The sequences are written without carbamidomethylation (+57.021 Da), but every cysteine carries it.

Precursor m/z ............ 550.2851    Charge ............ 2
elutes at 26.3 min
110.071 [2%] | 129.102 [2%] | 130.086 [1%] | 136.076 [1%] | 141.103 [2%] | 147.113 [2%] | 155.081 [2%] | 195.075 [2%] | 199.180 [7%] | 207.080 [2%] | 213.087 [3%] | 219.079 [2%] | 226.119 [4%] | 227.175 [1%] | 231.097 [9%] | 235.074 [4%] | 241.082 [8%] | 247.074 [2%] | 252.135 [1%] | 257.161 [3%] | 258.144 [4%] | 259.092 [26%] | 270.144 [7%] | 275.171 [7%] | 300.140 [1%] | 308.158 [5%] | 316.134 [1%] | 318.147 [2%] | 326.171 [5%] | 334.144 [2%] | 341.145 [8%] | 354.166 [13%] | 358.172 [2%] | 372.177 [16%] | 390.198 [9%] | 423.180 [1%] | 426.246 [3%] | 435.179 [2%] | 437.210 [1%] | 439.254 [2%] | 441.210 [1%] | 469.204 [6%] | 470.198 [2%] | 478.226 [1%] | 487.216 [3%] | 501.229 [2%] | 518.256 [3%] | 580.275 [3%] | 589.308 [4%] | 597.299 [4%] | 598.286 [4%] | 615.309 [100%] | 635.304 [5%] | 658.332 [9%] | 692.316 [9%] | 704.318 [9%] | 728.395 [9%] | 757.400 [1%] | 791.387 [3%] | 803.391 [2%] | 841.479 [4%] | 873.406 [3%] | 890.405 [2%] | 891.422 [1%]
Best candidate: EELIPQDQK (confident)
PTMs: none; Chemical formula: C47H78N12O18; Precursor error: -0.1 ppm; Share of listed intensity explained: 70%; Backbone bonds with an ion: 7 of 8
Marked peaks: 129.10 y1-H2O, 130.09 y1-NH3, 147.11 y1, 199.18 int. LI-CO, 226.12 int. PQ, 227.18 int. LI, 231.10 a2, 241.08 b2-H2O, 257.16 y2-H2O, 258.14 y2-NH3, 259.09 b2, 275.17 y2, 308.16 y5^2+, 341.15 int. PQD, 354.17 b3-H2O, 372.18 b3, 390.20 y3, 469.20 int. PQDQ, 501.23 y4-NH3, 518.26 y4, 597.30 y5-H2O, 598.29 y5-NH3, 615.31 y5, 728.40 y6, 841.48 y7

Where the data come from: The sample: run type: standard. How were the ions fragmented? By HCD. No biological sample was used; the peptides were synthesised.